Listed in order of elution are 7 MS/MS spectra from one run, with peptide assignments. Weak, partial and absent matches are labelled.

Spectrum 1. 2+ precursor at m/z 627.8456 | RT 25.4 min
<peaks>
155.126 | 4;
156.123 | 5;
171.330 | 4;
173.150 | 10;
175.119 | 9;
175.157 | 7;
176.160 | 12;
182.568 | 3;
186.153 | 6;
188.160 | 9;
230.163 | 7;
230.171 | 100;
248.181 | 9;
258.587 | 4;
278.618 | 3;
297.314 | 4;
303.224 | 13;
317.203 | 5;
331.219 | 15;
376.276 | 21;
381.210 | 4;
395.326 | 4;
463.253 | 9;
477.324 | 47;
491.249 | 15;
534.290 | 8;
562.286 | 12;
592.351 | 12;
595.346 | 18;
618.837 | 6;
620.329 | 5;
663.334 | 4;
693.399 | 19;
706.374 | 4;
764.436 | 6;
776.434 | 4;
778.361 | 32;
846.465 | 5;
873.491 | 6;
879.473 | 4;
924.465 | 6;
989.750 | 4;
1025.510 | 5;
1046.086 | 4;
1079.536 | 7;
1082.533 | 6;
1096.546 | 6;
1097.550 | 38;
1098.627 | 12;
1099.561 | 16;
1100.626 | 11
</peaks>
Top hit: (tmt)-TC(cam)ATDTK(tmt)
Certainty: confident
Error: +6.0 ppm | Residues whose order the peaks leave open: none
Annotation:
  376.276 y1+
  477.324 y2+
  592.351 y3+
  693.399 y4+
  764.436 y5+
  924.465 y6+
  331.219 b1+
  491.249 b2+
  562.286 b3+
  663.334 b4+
  778.361 b5+
  303.224 a1+
  463.253 a2+
  534.290 a3+
  618.837 precursor-H2O++
  230.171 whole tag

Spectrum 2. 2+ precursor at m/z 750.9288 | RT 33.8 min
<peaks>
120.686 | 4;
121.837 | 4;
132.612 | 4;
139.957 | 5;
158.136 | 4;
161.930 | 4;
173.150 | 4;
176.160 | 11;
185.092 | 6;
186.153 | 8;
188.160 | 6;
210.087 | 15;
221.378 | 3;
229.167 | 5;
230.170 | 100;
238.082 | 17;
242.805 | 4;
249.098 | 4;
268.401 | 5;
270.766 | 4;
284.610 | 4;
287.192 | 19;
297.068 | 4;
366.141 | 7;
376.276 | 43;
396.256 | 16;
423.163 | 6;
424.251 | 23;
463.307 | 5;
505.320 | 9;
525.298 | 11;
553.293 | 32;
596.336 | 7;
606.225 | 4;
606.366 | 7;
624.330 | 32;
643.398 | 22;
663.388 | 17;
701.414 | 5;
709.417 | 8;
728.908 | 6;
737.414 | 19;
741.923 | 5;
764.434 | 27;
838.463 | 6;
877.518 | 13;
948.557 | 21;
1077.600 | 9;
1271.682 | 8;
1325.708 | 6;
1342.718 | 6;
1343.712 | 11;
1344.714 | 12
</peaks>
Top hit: (tmt)-GHEALTGTEK(tmt)
Certainty: confident
Error: +5.4 ppm | Residues whose order the peaks leave open: none
Annotation:
  376.276 y1+
  505.320 y2+
  606.366 y3+
  663.388 y4+
  764.434 y5+
  877.518 y6+
  948.557 y7+
  1077.600 y8+
  287.192 b1+
  424.251 b2+
  553.293 b3+
  624.330 b4+
  737.414 b5+
  838.463 b6+
  396.256 a2+
  525.298 a3+
  596.336 a4+
  709.417 a5+
  741.923 precursor-H2O++
  230.170 whole tag

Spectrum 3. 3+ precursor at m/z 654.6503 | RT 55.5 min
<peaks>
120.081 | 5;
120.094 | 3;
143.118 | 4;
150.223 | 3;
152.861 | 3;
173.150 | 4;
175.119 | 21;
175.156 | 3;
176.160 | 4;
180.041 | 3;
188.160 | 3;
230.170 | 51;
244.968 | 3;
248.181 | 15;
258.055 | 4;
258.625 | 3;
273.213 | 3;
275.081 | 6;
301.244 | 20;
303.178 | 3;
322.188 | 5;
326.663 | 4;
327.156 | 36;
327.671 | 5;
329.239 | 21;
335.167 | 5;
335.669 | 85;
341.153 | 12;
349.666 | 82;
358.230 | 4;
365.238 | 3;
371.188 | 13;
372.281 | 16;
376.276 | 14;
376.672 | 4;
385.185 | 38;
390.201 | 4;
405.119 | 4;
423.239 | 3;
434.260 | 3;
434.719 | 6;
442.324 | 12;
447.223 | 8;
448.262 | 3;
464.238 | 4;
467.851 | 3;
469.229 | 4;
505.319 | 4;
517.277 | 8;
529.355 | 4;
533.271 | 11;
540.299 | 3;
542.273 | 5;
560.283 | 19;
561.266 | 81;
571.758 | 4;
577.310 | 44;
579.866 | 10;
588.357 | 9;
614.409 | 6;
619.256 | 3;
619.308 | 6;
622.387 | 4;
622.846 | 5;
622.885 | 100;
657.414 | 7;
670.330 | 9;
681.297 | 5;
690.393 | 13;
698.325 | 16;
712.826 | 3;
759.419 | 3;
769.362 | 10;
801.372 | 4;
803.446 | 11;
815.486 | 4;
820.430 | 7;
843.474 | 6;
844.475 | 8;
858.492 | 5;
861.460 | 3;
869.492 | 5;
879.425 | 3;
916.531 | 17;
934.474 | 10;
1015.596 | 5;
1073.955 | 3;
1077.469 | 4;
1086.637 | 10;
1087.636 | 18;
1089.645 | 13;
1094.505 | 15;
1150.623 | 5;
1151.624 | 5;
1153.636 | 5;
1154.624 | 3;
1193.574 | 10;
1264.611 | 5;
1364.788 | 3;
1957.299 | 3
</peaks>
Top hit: unknown

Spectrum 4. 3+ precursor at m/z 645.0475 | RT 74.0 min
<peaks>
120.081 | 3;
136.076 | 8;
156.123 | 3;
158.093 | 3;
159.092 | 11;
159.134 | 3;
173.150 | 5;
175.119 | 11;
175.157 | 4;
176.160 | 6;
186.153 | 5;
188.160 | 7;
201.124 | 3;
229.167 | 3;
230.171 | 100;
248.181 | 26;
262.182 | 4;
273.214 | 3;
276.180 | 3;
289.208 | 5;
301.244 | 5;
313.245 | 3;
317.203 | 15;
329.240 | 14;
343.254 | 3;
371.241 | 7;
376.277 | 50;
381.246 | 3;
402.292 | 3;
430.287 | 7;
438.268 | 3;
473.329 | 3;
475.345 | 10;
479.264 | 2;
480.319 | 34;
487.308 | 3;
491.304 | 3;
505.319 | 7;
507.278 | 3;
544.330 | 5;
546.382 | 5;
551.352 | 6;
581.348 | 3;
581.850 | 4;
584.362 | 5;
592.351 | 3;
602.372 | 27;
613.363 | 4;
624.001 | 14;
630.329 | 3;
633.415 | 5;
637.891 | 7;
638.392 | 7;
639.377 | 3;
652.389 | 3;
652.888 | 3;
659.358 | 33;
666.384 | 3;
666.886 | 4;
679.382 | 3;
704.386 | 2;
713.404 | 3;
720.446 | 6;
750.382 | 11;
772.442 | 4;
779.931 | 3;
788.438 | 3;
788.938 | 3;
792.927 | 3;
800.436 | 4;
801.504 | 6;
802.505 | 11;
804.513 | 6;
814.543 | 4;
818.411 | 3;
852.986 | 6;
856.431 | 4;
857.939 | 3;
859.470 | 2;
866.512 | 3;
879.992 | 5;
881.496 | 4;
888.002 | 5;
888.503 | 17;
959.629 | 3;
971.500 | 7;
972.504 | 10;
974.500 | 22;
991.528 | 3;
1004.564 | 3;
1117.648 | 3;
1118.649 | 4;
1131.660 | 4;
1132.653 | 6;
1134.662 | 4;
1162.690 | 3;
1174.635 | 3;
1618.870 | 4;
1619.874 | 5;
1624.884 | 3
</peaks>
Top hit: (tmt)-SLNDISDK(tmt)PEK(tmt)
Certainty: confident
Error: +3.6 ppm | Residues whose order the peaks leave open: none
Annotation:
  376.277 y1+
  505.319 y2+
  602.372 y3+
  959.629 y4+
  480.319 y4++
  581.348 y6++
  637.891 y7++
  317.203 b1+
  430.287 b2+
  544.330 b3+
  659.358 b4+
  772.442 b5+
  859.470 b6+
  974.500 b7+
  666.384 b8++
  487.308 y2-H2O+
  584.362 y3-H2O+
  289.208 a1+
  402.292 a2+
  639.377 precursor-NH3+++
  230.171 whole tag
  638.392 y7++ iso1
  666.886 b8++ iso1

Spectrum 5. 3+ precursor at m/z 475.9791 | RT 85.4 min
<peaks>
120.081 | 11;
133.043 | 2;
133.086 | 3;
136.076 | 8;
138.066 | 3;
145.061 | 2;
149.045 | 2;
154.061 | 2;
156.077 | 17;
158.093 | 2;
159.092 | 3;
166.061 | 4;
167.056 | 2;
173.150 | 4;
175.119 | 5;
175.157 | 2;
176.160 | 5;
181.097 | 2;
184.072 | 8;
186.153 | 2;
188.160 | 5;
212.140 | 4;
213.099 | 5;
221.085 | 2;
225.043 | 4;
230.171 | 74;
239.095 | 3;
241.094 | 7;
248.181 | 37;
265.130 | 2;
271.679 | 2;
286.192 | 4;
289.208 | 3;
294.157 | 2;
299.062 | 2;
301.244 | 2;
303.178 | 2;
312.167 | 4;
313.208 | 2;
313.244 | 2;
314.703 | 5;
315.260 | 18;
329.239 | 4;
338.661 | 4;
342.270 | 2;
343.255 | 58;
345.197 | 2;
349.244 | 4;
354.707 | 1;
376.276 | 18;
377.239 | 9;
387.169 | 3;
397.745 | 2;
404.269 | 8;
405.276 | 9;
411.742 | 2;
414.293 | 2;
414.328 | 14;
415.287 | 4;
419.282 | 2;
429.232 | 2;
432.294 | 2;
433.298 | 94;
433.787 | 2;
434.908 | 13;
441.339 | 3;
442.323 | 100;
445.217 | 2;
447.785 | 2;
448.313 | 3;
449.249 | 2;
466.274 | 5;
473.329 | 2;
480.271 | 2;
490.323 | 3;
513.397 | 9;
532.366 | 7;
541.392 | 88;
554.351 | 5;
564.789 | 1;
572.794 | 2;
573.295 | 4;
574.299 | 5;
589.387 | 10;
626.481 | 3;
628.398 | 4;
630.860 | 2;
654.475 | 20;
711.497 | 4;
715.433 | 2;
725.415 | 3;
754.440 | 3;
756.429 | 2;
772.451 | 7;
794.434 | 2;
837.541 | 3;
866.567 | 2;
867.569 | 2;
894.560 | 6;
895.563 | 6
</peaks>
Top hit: none found

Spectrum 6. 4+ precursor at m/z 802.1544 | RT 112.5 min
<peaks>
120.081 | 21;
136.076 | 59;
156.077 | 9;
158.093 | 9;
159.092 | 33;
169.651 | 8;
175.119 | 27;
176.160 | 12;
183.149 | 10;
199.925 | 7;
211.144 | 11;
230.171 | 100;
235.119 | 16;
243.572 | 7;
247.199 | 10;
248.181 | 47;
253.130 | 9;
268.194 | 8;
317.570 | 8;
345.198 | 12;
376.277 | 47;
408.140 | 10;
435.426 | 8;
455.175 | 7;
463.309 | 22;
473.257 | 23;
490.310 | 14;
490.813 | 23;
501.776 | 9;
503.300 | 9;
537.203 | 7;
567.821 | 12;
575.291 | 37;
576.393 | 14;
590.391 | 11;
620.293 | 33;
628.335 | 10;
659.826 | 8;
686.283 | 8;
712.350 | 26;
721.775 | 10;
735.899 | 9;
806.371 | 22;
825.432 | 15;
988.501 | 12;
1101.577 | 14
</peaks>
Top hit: (tmt)-DQM(ox)WYEDALASNHAIILYLHGNAGTR via the M+1 peak
Certainty: probable
Residues whose order the peaks leave open: Y5-I16, G21-T25
Annotation:
  175.119 y1+
  575.291 y6+
  712.350 y7+
  825.432 y8+
  988.501 y9+
  1101.577 y10+
  345.198 b1+
  473.257 b2+
  620.293 b3+
  806.371 b4+
  158.093 y1-NH3+
  408.140 int YED
  136.076 imm. Y
  159.092 imm. W
  230.171 whole tag

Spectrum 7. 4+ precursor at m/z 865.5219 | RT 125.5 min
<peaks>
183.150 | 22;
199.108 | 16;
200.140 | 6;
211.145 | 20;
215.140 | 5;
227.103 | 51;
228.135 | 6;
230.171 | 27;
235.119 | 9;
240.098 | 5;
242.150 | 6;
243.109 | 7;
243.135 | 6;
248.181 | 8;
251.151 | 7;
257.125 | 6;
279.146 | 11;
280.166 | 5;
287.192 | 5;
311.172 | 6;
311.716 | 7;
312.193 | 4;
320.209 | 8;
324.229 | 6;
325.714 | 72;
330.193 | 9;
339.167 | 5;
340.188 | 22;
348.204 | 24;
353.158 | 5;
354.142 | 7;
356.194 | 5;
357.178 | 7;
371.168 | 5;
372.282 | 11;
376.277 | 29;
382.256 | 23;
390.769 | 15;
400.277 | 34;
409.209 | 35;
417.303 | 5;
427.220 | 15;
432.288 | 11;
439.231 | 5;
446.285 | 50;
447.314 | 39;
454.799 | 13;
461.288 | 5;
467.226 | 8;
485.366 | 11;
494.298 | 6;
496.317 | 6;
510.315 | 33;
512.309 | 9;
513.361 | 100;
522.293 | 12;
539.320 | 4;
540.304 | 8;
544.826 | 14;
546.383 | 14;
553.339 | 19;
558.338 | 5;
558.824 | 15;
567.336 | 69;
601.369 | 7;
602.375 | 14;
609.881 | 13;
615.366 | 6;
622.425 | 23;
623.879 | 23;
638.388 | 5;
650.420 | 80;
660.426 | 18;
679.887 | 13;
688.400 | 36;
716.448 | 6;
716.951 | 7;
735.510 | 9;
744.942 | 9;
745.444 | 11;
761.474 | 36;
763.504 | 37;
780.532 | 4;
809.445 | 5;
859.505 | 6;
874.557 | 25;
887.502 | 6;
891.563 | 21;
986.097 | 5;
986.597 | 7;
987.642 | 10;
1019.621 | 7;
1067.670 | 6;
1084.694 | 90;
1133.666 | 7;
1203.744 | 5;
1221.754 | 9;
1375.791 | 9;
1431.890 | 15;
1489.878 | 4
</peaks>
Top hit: (tmt)-GLLHLQQNIEIPEISLPIHPIITNVAK(tmt)
Certainty: confident
Error: +4.5 ppm | Residues whose order the peaks leave open: P12-L16, P17-I18
Annotation:
  376.277 y1+
  447.314 y2+
  546.383 y3+
  660.426 y4+
  761.474 y5+
  874.557 y6+
  987.642 y7+
  1084.694 y8+
  1221.754 y9+
  1431.890 y11+
  716.448 y11++
  986.097 y16++
  287.192 b1+
  400.277 b2+
  513.361 b3+
  650.420 b4+
  325.714 b4++
  763.504 b5+
  382.256 b5++
  891.563 b6+
  446.285 b6++
  1019.621 b7+
  510.315 b7++
  1133.666 b8+
  567.336 b8++
  623.879 b9++
  1375.791 b10+
  688.400 b10++
  744.942 b11++
  1067.670 y8-NH3+
  1203.744 y9-H2O+
  602.375 y9-H2O++
  558.824 b8-NH3++
  615.366 b9-NH3++
  679.887 b10-NH3++
  372.282 a2+
  485.366 a3+
  622.425 a4+
  735.510 a5+
  183.150 int IP-CO
  199.108 int PE-CO
  200.140 int NI-CO
  211.145 int IP
  215.140 int IT
  227.103 int PE
  228.135 int NI
  235.119 int HP
  242.150 int LQ
  243.109 int QN
  243.135 int IE
  251.151 int LH
  257.125 int QQ
  324.229 int LPI
  339.167 int NIE-H2O
  340.188 int EIP
  348.204 int PIH
  356.194 int QNI
  357.178 int NIE
  371.168 int QQN
  427.220 int PEIS
  461.288 int LPIH
  539.320 int PIITN
  540.304 int PEISL
  558.338 int PIHPI
  638.388 int PIITNV
  230.171 whole tag
  716.951 y11++ iso1
  745.444 b11++ iso1
  986.597 y16++ iso1

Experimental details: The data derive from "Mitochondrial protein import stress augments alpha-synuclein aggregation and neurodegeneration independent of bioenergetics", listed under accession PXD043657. Organism(s): Mus musculus. Sample details: material: spinal cord, Triton X-100 insoluble fraction; extract: 0.5% Triton X-100 insoluble fraction. enzyme=trypsin. Run on Orbitrap Fusion Lumos.